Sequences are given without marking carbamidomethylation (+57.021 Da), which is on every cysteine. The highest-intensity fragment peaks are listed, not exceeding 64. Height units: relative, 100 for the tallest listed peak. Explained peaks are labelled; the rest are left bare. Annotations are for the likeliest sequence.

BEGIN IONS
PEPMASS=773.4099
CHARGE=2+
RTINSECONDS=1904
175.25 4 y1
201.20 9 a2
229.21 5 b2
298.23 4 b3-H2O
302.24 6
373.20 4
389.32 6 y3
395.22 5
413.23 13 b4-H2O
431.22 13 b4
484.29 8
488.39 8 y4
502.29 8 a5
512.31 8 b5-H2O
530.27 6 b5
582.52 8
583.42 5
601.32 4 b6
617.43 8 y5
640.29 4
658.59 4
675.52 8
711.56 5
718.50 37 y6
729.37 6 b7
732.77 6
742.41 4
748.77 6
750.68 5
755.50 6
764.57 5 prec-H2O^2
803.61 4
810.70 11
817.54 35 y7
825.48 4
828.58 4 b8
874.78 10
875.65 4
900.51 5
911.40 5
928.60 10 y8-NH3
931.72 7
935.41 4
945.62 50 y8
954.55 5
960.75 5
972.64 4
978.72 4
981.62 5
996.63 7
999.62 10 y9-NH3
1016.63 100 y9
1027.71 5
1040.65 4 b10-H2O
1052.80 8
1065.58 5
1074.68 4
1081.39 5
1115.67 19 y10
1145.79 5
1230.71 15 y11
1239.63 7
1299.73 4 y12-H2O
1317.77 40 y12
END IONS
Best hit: EVSDVAQVTEVTIR
Probability: 99%
Other contenders: none close
Modified residues: none | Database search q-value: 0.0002 | Measured neutral mass: 1544.805 Da | Order taken from the database: E1-V2, T12-I13

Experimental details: Recorded for this sample: run type: fraction series; organism: Candidatus Nanohaloarchaeum antarcticus with Halorubrum lacusprofundi (enrichment co-culture); material: cells (whole cell protein extract); extract: SDS-PAGE gel slice, in-gel trypsin digest; fraction: gel slice below 52 kDa. For digestion, trypsin was used. Instrument of acquisition: Orbitrap Fusion Lumos. Fragment masses are of low resolution, good to about 0.5 m/z.